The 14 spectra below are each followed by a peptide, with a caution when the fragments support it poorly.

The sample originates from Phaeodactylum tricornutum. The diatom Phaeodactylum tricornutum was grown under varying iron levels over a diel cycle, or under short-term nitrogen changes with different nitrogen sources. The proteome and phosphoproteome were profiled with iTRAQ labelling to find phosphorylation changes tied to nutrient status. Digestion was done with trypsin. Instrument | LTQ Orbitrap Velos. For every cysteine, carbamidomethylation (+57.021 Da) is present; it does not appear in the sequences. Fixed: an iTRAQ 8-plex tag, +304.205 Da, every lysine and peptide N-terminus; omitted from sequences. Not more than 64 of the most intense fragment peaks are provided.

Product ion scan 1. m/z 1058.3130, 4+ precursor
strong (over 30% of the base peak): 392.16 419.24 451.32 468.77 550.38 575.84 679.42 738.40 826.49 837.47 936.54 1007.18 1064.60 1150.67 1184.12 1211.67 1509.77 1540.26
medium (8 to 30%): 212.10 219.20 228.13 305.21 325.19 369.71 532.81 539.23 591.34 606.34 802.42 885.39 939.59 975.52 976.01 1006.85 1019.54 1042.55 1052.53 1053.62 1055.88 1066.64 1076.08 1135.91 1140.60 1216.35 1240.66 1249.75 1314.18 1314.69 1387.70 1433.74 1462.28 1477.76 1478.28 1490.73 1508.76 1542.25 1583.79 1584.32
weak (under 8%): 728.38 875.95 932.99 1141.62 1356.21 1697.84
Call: ATNFVVQFPFM(ox)FLSEISSDRVEDVPNLFEVK at M+1 (highly likely)
Elemental formula: C181[13C]14H298N44[15N]2O56S
Theoretical neutral mass: 4228.2016 Da
Protein's organism: Phaeodactylum tricornutum
Precursor neutral mass: 4229.223 Da (M+1 peak)
Identified fragments: 212.10 is internal PN | 228.13 is internal VQ | 305.21 is tag ion | 325.19 is internal PNL | 392.16 is internal PFM(ox) | 451.32 is y1 | 539.23 is internal FPFM(ox) | 550.38 is y2 | 575.84 is y7++ | 591.34 is b3 | 679.42 is y3 | 738.40 is b4 | 826.49 is y4 | 837.47 is b5 | 936.54 is b6 | 939.59 is y5 | 976.01 is y14++ | 1006.85 is y23+++ | 1007.18 is y23+++ iso1 | 1019.54 is y15++ | 1053.62 is y6 | 1055.88 is y24+++ | 1064.60 is b7 | 1076.08 is y16++ | 1140.60 is y17++ | 1150.67 is y7 | 1184.12 is y18++ | 1211.67 is b8 | 1240.66 is y19++ | 1249.75 is y8 | 1314.18 is y20++ | 1314.69 is y20++ iso1 | 1387.70 is y21++ | 1490.73 is b23++ | 1509.77 is y23++ | 1540.26 is b24++

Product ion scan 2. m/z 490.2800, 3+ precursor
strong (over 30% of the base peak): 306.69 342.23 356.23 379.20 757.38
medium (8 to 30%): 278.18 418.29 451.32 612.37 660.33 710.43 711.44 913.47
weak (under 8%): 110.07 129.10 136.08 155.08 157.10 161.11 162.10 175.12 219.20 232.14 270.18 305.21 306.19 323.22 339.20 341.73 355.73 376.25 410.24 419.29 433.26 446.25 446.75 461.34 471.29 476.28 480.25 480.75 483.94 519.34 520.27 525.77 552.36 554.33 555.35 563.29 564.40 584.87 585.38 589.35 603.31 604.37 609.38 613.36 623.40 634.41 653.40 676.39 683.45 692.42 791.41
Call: LHGVPGLEEGR at M+1 (almost certain)
Elemental formula: C57[13C]7H106N19[15N]O19
Theoretical neutral mass: 1466.8148 Da
Protein's organism: Phaeodactylum tricornutum
Precursor neutral mass: 1467.818 Da (M+1 peak)
Identified fragments: 110.07 is H immonium | 129.10 is internal GV-CO | 155.08 is internal PG | 157.10 is internal GV | 175.12 is y1 | 232.14 is y2 | 278.18 is b2++ | 305.21 is tag ion | 306.69 is b3++ | 356.23 is b4++ | 379.20 is y7++ | 418.29 is b1 | 433.26 is b6++ | 483.94 is p-H2O+++ | 525.77 is y10++ | 554.33 is b8++ | 555.35 is b2 | 603.31 is y5 | 612.37 is b3 | 660.33 is y6 | 683.45 is a4 | 711.44 is b4 | 757.38 is y7 | 913.47 is y9

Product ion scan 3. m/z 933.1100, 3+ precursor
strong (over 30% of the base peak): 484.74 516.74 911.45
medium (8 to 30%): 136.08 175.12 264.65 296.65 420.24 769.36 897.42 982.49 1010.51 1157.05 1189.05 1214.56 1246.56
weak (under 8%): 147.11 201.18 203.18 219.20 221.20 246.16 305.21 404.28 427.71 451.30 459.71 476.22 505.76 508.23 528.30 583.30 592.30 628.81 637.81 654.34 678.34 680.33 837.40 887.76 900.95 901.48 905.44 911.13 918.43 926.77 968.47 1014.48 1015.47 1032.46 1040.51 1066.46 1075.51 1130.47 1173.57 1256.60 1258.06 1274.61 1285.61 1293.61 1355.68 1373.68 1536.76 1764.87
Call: DYADQLYTVYLDNPNDM(ox)GGRR at M+1 (almost certain)
Elemental formula: C113[13C]7H182N33[15N]O41S
Theoretical neutral mass: 2795.3128 Da
Protein's organism: Phaeodactylum tricornutum
Precursor neutral mass: 2796.308 Da (M+1 peak)
Identified fragments: 136.08 is Y immonium | 175.12 is y1 | 264.65 is y5-CH4SO++ | 296.65 is y5++ | 305.21 is tag ion | 420.24 is b1 | 427.71 is y8-CH4SO++ | 459.71 is y8++ | 484.74 is y9-CH4SO++ | 508.23 is y9-NH3++ | 516.74 is y9++ | 528.30 is y5-CH4SO | 583.30 is b2 | 592.30 is y5 | 654.34 is b3 | 769.36 is b4 | 897.42 is b5 | 911.45 is p-CH4SO+++ | 918.43 is y8 | 926.77 is p-H2O+++ | 968.47 is y9-CH4SO | 982.49 is y17-CH4SO++ | 1010.51 is b6 | 1014.48 is y17++ | 1032.46 is y9 | 1130.47 is y10-NH3 | 1157.05 is y20-CH4SO++ | 1173.57 is b7 | 1189.05 is y20++ | 1256.60 is b8-H2O | 1274.61 is b8 | 1355.68 is b9-H2O | 1373.68 is b9 | 1536.76 is b10 | 1764.87 is b12

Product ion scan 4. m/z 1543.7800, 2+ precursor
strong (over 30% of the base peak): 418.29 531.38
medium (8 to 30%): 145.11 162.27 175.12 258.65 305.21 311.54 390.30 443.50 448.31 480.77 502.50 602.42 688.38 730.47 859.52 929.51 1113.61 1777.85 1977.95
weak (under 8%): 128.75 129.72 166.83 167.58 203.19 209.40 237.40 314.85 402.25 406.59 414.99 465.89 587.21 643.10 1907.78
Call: ILAQEADM(ox)DEATAYEALQLAQSQVR at M+2 (highly likely)
Elemental formula: C124[13C]7H214N35[15N]O47S
Theoretical neutral mass: 3083.5388 Da
Protein's organism: Phaeodactylum tricornutum
Precursor neutral mass: 3085.545 Da (M+2 peak)
Identified fragments: 175.12 is y1 | 390.30 is a1 | 402.25 is y3 | 418.29 is b1 | 531.38 is b2 | 602.42 is b3 | 688.38 is y6 | 730.47 is b4 | 859.52 is b5 | 929.51 is y8

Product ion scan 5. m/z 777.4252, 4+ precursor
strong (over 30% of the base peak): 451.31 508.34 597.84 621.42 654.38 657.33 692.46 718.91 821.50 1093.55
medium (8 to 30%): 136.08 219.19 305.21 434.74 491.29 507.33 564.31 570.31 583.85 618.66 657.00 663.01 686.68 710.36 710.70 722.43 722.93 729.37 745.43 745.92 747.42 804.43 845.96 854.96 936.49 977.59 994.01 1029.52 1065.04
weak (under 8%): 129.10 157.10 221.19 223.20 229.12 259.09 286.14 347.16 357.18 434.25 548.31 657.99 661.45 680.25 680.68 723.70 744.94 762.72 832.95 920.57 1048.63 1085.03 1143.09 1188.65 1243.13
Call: ESHPILGGVIEGNTYDAAGVEAIGK at M+1 (almost certain)
Elemental formula: C123[13C]14H221N35[15N]2O44
Theoretical neutral mass: 3104.6604 Da
Protein's organism: Phaeodactylum tricornutum
Precursor neutral mass: 3105.672 Da (M+1 peak)
Identified fragments: 129.10 is internal GV-CO | 136.08 is Y immonium | 157.10 is internal GV | 229.12 is internal VE | 286.14 is internal GVE | 305.21 is tag ion | 357.18 is internal AGVE | 434.25 is b1 | 434.74 is b5++ | 451.31 is y1 | 491.29 is b6++ | 508.34 is y2 | 548.31 is b8++ | 597.84 is b9++ | 621.42 is y3 | 654.38 is b10++ | 692.46 is y4 | 718.91 is b11++ | 747.42 is b12++ | 804.43 is b13++ | 821.50 is y5 | 845.96 is b14-H2O++ | 854.96 is b14++ | 920.57 is y6 | 936.49 is b15++ | 977.59 is y7 | 994.01 is b16++ | 1029.52 is b17++ | 1048.63 is y8 | 1065.04 is b18++ | 1085.03 is b19-NH3++ | 1093.55 is b19++ | 1143.09 is b20++ | 1243.13 is b22++

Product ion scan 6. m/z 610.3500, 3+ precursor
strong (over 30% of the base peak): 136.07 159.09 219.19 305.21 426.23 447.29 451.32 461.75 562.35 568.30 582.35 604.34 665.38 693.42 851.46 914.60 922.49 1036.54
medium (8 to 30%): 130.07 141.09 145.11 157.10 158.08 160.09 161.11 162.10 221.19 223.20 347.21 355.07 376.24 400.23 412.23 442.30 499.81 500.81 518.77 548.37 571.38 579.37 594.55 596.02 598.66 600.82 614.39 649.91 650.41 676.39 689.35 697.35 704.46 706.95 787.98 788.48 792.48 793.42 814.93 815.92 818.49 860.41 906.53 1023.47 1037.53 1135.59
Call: STTAWANVNQK at M+1 (almost certain)
Elemental formula: C66[13C]14H130N22[15N]2O24
Theoretical neutral mass: 1827.0100 Da
Protein's organism: Phaeodactylum tricornutum
Precursor neutral mass: 1828.028 Da (M+1 peak)
Identified fragments: 159.09 is W immonium | 305.21 is tag ion | 347.21 is y3++ | 412.23 is y8+++ | 451.32 is y1 | 562.35 is y2-NH3 | 579.37 is y2 | 604.34 is p-NH3+++ | 665.38 is b4 | 676.39 is y3-NH3 | 693.42 is y3 | 792.48 is y4 | 851.46 is b5 | 906.53 is y5 | 922.49 is b6 | 1036.54 is b7 | 1135.59 is b8

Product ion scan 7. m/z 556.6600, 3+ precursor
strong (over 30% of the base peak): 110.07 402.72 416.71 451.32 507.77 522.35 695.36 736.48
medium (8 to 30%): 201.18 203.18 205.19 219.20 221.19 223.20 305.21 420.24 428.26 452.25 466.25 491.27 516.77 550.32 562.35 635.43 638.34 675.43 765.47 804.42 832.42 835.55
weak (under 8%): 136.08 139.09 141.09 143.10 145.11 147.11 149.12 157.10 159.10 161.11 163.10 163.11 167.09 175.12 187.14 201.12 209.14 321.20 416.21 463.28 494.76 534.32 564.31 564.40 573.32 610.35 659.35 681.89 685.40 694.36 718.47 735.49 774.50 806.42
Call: DAFGHVTLAK at M+1 (almost certain)
Elemental formula: C62[13C]14H123N19[15N]2O20
Theoretical neutral mass: 1665.9664 Da
Protein's organism: Phaeodactylum tricornutum
Precursor neutral mass: 1666.958 Da (M+1 peak)
Identified fragments: 110.07 is H immonium | 201.12 is internal VT | 305.21 is tag ion | 416.71 is b5++ | 420.24 is b1 | 451.32 is y1 | 463.28 is a2 | 466.25 is b6++ | 491.27 is b2 | 507.77 is b7-H2O++ | 516.77 is b7++ | 522.35 is y2 | 550.32 is p-H2O+++ | 564.31 is b8-H2O++ | 573.32 is b8++ | 610.35 is a3 | 635.43 is y3 | 638.34 is b3 | 695.36 is b4 | 718.47 is y4-H2O | 736.48 is y4 | 804.42 is a5 | 832.42 is b5 | 835.55 is y5

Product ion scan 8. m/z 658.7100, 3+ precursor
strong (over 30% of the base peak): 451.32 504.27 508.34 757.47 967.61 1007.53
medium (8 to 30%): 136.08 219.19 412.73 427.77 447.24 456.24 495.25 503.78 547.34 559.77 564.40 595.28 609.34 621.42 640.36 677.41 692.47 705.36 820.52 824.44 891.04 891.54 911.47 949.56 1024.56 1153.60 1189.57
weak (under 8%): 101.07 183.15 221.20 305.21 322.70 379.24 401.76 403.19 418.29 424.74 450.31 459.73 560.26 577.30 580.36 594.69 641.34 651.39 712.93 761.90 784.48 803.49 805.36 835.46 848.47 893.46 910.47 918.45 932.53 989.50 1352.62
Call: ELPLPIPGDGTQ(deam)K (almost certain)
Elemental formula: C75[13C]14H148N20[15N]2O27
Theoretical neutral mass: 1973.1295 Da
Protein's organism: Phaeodactylum tricornutum
Precursor neutral mass: 1973.108 Da
Identified fragments: 451.32 is y1 | 504.27 is y7++ | 547.34 is b2 | 580.36 is y2 | 609.34 is y9++ | 757.47 is b4 | 910.47 is y6 | 967.61 is b6 | 1007.53 is y7

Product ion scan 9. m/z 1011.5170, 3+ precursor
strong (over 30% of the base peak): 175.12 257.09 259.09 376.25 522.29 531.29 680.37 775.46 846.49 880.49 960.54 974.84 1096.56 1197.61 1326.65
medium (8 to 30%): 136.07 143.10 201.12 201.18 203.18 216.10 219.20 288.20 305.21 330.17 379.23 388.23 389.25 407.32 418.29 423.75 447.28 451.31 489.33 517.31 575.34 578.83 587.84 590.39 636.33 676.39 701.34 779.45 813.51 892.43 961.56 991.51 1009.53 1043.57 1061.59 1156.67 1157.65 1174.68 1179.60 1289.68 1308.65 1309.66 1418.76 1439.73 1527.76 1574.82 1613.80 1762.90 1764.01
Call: AAQTVANTIDESSLETSETVYQTLR at M+1 (almost certain)
Elemental formula: C121[13C]7H211N34[15N]O49
Theoretical neutral mass: 3030.5300 Da
Protein's organism: Phaeodactylum tricornutum
Precursor neutral mass: 3031.529 Da (M+1 peak)
Identified fragments: 136.07 is Y immonium | 175.12 is y1 | 201.12 is internal TV | 216.10 is internal NT | 288.20 is y2 | 376.25 is b1 | 389.25 is y3 | 447.28 is b2 | 517.31 is y4 | 575.34 is b3 | 676.39 is b4 | 680.37 is y5 | 775.46 is b5 | 779.45 is y6 | 846.49 is b6 | 880.49 is y7 | 960.54 is b7 | 991.51 is y8-H2O | 1009.53 is y8 | 1043.57 is b8-H2O | 1061.59 is b8 | 1096.56 is y9 | 1156.67 is b9-H2O | 1157.65 is b9-NH3 | 1174.68 is b9 | 1179.60 is y10-H2O | 1197.61 is y10 | 1289.68 is b10 | 1308.65 is y11-H2O | 1326.65 is y11 | 1439.73 is y12 | 1613.80 is y14

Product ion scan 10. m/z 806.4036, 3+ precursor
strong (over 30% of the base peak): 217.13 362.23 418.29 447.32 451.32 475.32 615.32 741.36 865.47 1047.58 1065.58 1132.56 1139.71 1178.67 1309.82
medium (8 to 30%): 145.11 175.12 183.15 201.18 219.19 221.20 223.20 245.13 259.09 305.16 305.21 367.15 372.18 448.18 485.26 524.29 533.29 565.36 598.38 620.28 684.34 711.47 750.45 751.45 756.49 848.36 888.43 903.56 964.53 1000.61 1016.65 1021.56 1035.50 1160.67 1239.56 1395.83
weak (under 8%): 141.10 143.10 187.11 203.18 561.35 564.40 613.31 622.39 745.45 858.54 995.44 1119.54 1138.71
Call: IFGQDVTLPFFGCP(ox)TAGNR (about even)
Precursor neutral mass: 2416.189 Da
Identified fragments: 175.12 is y1 | 418.29 is b1 | 448.18 is internal FGQD | 565.36 is b2 | 613.31 is y6-H2O | 620.28 is y11++ | 622.39 is b3 | 750.45 is b4 | 848.36 is y8 | 865.47 is b5 | 964.53 is b6 | 995.44 is y9 | 1047.58 is b7-H2O | 1065.58 is b7 | 1160.67 is b8-H2O | 1178.67 is b8 | 1239.56 is y11

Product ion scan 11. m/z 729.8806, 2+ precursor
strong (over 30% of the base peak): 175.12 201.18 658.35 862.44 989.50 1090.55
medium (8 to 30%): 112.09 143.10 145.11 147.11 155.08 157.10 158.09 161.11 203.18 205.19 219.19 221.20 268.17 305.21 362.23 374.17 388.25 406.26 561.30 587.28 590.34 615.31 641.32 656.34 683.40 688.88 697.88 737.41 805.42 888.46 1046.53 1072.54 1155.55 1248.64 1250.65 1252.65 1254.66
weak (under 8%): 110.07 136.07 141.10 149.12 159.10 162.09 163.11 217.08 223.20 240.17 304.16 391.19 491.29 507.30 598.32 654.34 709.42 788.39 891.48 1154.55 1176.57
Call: TTM(ox)FPGISER (almost certain)
Elemental formula: C56[13C]7H103N16[15N]O20S
Theoretical neutral mass: 1457.7491 Da
Precursor neutral mass: 1457.747 Da
Identified fragments: 112.09 is R-NH3 immonium | 158.09 is y1-NH3 | 175.12 is y1 | 268.17 is internal PGI | 304.16 is y2 | 305.21 is tag ion | 374.17 is y3-NH3 | 391.19 is y3 | 406.26 is b1 | 507.30 is b2 | 561.30 is y5 | 641.32 is y6-NH3 | 654.34 is b3 | 658.35 is y6 | 697.88 is p-CH4SO++ | 737.41 is b4-CH4SO | 788.39 is y7-NH3 | 805.42 is y7 | 888.46 is y8-CH4SO | 989.50 is y9-CH4SO

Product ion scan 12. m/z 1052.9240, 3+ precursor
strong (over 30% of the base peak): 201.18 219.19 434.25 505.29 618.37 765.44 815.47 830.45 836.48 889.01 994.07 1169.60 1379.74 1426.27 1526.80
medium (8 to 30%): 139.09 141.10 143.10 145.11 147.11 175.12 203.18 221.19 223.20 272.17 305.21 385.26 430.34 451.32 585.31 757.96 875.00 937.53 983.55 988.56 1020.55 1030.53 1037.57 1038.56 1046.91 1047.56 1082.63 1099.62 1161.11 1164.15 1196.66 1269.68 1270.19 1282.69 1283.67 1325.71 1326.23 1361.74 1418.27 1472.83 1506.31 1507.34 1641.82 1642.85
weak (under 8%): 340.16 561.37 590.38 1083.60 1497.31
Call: EALFAFVKDFPLPNQPFSNLPR at M+1 (almost certain)
Elemental formula: C136[13C]14H227N35[15N]2O37
Theoretical neutral mass: 3154.7429 Da
Precursor neutral mass: 3155.750 Da (M+1 peak)
Identified fragments: 175.12 is y1 | 272.17 is y2 | 340.16 is internal PNQ | 385.26 is y3 | 434.25 is b1 | 505.29 is b2 | 585.31 is y10++ | 590.38 is a3 | 618.37 is b3 | 757.96 is b8++ | 765.44 is b4 | 815.47 is b9++ | 830.45 is y7 | 836.48 is b5 | 889.01 is b10++ | 937.53 is b11++ | 983.55 is b6 | 994.07 is b12++ | 1037.57 is y15++ | 1046.91 is p-NH3+++ | 1082.63 is b7 | 1099.62 is b14++ | 1169.60 is y10 | 1269.68 is y19++ | 1270.19 is y19++ iso1 | 1282.69 is y11 | 1326.23 is y20++ | 1361.74 is y21++ | 1379.74 is y12 | 1526.80 is y13 | 1641.82 is y14

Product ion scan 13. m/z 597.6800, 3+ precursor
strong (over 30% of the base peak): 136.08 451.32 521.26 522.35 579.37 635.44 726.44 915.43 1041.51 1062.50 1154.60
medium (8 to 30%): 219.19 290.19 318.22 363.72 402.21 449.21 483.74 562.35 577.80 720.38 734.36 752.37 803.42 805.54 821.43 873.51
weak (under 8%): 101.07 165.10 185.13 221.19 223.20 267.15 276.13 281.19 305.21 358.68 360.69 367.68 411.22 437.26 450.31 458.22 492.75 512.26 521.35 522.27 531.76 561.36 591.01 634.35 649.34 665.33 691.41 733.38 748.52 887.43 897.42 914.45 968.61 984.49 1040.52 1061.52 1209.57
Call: TENATYGLLAK at M+2 (almost certain)
Elemental formula: C66[13C]14H133N19[15N]2O24
Theoretical neutral mass: 1788.0243 Da
Protein's organism: Phaeodactylum tricornutum
Precursor neutral mass: 1790.018 Da (M+2 peak)
Identified fragments: 136.08 is Y immonium | 185.13 is internal LA | 305.21 is tag ion | 318.22 is y3++ | 451.32 is y1 | 522.35 is y2 | 591.01 is p-H2O+++ | 635.44 is y3 | 649.34 is b3 | 720.38 is b4 | 748.52 is y4 | 803.42 is b5-H2O | 805.54 is y5 | 821.43 is b5 | 968.61 is y6 | 984.49 is b6 | 1041.51 is b7 | 1154.60 is b8

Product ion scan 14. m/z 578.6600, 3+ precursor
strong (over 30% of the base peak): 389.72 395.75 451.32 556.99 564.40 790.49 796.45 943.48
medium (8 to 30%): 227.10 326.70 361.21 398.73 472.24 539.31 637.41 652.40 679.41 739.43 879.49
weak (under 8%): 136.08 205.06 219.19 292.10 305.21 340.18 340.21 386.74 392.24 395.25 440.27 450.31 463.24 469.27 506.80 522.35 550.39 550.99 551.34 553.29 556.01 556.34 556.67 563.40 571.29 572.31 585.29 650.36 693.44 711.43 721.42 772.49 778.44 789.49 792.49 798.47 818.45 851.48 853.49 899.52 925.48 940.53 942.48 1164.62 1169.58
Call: SFLSGM(ox)PELK at M+1 (almost certain)
Elemental formula: C64[13C]14H129N17[15N]2O22S
Theoretical neutral mass: 1731.9691 Da
Protein's organism: Phaeodactylum tricornutum
Precursor neutral mass: 1732.958 Da (M+1 peak)
Identified fragments: 205.06 is internal GM(ox) | 227.10 is internal PE | 292.10 is internal SGM(ox) | 305.21 is tag ion | 386.74 is y4-H2O++ | 392.24 is b1 | 395.75 is y4++ | 451.32 is y1 | 469.27 is y5++ | 539.31 is b2 | 556.99 is p-CH4SO+++ | 564.40 is y2 | 652.40 is b3 | 693.44 is y3 | 711.43 is a4 | 721.42 is b4-H2O | 739.43 is b4 | 772.49 is y4-H2O | 778.44 is b5-H2O | 790.49 is y4 | 796.45 is b5 | 925.48 is b6-H2O | 943.48 is b6 | 1169.58 is b8